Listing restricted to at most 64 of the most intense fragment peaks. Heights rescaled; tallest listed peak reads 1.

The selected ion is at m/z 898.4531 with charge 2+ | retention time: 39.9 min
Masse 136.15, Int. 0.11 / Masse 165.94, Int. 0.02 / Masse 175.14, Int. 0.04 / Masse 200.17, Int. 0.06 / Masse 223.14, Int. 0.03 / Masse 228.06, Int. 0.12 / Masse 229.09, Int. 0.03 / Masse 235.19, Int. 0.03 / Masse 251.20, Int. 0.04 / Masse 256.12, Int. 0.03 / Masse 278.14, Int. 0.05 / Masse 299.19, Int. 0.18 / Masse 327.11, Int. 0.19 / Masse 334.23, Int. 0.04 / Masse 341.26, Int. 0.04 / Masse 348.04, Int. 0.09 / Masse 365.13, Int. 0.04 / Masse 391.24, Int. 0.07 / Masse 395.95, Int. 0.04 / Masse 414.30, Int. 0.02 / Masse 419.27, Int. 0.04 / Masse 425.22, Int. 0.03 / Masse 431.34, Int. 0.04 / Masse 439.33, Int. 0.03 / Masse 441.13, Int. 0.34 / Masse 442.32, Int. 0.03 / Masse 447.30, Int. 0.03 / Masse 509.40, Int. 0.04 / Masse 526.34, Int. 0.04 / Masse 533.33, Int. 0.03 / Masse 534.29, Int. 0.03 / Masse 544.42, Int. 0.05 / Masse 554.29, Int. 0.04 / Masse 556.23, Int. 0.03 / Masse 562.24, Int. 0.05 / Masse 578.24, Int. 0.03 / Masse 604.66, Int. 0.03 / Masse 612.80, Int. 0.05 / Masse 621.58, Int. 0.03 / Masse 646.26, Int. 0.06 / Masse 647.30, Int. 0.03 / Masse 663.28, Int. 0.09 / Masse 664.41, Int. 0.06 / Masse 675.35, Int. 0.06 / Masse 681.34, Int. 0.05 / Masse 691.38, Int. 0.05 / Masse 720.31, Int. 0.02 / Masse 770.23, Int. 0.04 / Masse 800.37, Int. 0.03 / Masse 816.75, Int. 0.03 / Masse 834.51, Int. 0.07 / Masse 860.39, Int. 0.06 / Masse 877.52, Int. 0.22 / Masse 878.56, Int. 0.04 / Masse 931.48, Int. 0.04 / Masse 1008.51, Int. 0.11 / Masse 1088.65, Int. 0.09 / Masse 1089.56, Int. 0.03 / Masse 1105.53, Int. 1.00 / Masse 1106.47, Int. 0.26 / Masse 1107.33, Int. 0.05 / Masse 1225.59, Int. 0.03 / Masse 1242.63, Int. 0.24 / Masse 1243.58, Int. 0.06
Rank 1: YYNIHPMPVHLQQR [0.99]
Elemental formula: C82H122N24O20S
Monoisotopic mass: 1794.8988 Da
Share of listed intensity explained: 64%
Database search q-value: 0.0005
Taxon: Homo sapiens
Specificity: one end was not made by the enzyme
Order not fixed by the main ion series: P8-V9
Explained peaks: [(175.14, "y1"), (299.19, "a2"), (327.11, "b2"), (431.34, "y3"), (439.33, "y7++"), (441.13, "b3"), (442.32, "b3 iso1"), (544.42, "y4"), (554.29, "b4"), (663.28, "a5"), (681.34, "y5"), (691.38, "b5"), (860.39, "y7-NH3"), (877.52, "y7"), (878.56, "y7 iso1"), (1008.51, "y8"), (1088.65, "y9-NH3"), (1089.56, "y9-NH3 iso1"), (1105.53, "y9"), (1106.47, "y9 iso1"), (1225.59, "y10-NH3"), (1242.63, "y10"), (1243.58, "y10 iso1")]

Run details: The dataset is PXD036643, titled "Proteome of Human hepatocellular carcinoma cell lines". Sampled organism(s): Homo sapiens. Proteomic profiling of nine commonly used hepatocellular carcinoma cell lines, with each cell line's digest fractionated by high-pH reversed-phase chromatography into six fractions and analysed by data-dependent LC-MS/MS. The aim is a proteome overview of the cell lines and a spectral library for DIA quantification. The runs here are the six fractions of one replicate of the HCCLM3 cell line. The sample: run type: fraction series; strain: HCCLM3; material: cultured cells; health: hepatocellular carcinoma; medium: DMEM with 10% fetal bovine serum; extract: whole-cell lysate tryptic peptides, high-pH reversed-phase fractionated; fraction: 6. The protein sample was treated with trypsin for digestion. Spectra were acquired by HCD fragmentation; the instrument was Q Exactive HF. Fragment tolerance: 0.5 m/z.